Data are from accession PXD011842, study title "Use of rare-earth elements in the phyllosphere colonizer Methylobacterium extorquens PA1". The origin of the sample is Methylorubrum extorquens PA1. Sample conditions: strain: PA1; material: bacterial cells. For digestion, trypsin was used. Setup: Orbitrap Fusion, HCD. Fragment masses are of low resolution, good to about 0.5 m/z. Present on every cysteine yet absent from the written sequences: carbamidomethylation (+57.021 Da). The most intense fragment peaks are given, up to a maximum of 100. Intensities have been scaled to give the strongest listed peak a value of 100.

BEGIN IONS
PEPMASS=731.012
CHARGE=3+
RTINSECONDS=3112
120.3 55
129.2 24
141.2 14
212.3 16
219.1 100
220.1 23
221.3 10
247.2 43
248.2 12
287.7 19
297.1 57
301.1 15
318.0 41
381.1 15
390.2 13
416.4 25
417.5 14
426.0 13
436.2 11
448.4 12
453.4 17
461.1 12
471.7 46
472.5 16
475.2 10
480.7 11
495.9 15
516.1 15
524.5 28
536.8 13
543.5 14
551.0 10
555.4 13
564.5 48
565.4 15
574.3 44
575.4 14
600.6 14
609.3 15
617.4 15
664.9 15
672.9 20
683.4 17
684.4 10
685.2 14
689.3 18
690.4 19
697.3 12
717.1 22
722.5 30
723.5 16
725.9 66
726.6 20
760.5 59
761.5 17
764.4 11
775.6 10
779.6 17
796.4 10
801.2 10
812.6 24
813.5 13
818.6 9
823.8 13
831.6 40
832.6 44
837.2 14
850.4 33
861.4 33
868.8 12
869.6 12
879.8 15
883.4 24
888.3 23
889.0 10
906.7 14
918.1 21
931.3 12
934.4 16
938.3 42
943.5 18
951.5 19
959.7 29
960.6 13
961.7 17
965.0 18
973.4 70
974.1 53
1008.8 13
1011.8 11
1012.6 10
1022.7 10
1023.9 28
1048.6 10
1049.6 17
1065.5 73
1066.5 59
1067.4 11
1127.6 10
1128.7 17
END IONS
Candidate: FVAVEDDEFKQAETSGGYAK
Assignment confidence: secure, 99%
Runners-up: none
Formula: C97H143N23O35
Theoretical neutral mass: 2190.0117 Da
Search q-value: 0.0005
Precursor neutral mass: 2190.014 Da
Peak annotations: 120.3 -> imm F; 219.1 -> a2; 247.2 -> b2; 318.0 -> b3; 381.1 -> y3; 683.4 -> y7; 684.4 -> y7 iso1; 690.4 -> b12++; 812.6 -> y8; 813.5 -> y8 iso1; 883.4 -> y9; 973.4 -> y18++; 1022.7 -> y19++